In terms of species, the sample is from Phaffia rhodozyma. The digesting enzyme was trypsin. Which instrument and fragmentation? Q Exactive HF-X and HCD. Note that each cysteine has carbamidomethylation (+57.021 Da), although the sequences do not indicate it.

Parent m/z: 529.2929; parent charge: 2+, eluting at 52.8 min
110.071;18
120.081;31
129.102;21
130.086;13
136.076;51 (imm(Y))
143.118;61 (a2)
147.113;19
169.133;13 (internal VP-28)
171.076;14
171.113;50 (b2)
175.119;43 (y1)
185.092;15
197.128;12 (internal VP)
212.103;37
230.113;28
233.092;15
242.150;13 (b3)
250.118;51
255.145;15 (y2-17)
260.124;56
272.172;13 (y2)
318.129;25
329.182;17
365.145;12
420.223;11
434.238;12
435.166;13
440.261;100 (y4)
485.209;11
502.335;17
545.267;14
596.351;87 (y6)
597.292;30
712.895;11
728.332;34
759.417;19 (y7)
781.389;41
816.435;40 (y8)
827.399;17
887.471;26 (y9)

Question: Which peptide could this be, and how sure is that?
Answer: GLAGYGVPAPR
Confidence in the match: 0.99

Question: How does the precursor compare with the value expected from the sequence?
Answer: Against the calculated m/z of 529.2931, the error is -0.4 ppm.

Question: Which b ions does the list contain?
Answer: b2 and b3.